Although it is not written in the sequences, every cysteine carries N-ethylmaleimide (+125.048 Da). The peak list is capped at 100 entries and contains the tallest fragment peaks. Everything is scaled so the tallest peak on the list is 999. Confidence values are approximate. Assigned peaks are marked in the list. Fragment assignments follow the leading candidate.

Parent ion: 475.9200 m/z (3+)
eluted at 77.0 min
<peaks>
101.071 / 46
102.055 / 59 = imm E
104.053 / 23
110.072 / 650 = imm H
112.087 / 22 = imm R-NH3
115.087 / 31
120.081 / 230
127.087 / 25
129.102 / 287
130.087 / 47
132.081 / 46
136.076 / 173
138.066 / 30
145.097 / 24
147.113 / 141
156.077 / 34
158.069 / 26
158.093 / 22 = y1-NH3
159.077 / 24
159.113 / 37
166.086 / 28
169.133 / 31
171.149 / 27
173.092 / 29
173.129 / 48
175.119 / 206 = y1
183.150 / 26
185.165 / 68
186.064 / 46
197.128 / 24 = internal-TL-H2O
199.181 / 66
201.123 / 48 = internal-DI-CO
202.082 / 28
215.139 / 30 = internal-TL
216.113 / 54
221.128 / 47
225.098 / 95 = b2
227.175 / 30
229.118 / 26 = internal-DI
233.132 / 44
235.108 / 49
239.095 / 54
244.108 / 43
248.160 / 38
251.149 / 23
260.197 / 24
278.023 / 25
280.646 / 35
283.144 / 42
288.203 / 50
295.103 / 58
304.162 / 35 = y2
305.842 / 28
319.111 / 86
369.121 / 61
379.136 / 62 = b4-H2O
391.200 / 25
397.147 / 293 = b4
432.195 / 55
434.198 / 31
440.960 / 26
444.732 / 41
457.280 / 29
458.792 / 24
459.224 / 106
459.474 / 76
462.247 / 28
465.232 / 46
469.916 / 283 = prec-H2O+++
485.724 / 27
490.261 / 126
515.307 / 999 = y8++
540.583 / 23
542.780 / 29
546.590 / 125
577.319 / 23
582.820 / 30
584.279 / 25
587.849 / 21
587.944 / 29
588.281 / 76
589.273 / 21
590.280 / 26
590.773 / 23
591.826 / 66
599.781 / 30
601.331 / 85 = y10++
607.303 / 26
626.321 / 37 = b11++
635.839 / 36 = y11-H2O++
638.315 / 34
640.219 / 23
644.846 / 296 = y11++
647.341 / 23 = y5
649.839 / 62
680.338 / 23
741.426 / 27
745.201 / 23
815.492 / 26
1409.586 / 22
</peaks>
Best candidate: HSGDIRIETLER (confidence 0.99)
Mods: none | Chemical formula: C59H100N20O21 | Calculated monoisotopic mass: 1424.7372 Da | Precursor error: +0.7 ppm | Matched intensity: 46% | Precursor neutral mass: 1424.738 Da | Stretches of unproven order: G3-D4, I5-I7, E8-L10

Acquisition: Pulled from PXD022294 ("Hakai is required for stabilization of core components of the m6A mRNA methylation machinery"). Species sampled: Drosophila melanogaster. Experimental condition: strain: S2R+; material: cells; genotype: control knockdown (lacZ dsRNA). enzyme=trypsin. Which instrument and fragmentation? Q Exactive Plus and HCD.